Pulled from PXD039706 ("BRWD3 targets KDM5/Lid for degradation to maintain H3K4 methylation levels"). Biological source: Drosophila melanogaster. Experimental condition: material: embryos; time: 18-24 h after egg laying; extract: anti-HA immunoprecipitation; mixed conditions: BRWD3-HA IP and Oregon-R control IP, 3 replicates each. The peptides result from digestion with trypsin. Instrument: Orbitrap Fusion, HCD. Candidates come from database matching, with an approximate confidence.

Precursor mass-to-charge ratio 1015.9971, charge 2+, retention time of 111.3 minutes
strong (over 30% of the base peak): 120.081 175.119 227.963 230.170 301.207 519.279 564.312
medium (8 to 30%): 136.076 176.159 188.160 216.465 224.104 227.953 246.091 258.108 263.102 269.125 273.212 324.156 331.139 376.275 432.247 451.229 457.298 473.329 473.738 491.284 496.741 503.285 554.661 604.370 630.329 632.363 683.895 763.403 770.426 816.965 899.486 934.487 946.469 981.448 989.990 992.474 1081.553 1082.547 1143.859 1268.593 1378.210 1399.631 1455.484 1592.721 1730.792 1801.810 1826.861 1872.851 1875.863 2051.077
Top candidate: [TMT6plex]-AMSIMNS[Formyl]FVNDIFER
Certainty: 0.85
Other contenders: something unlisted (0.15)
Formula: C86[13C]4H140N21[15N]O27S2 | Share of listed intensity explained: 53% | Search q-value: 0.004 | Source protein: Histone H2B (His2B, P02283) | Residues: 56-70 | Neutral mass: 2029.980 Da
Annotated peaks:
Imm-F	120.081
y1	175.119
tag ion	230.170
MN internal	246.091
S[Formyl]F internal	263.102
a1	273.212
b1	301.207
b2	432.247
y3	451.229
a3	491.284
b3	519.279
y4	564.312
a4	604.370
b4	632.363
b5	763.403
b7	992.474
y10	1268.593
y11	1399.631
y14	1730.792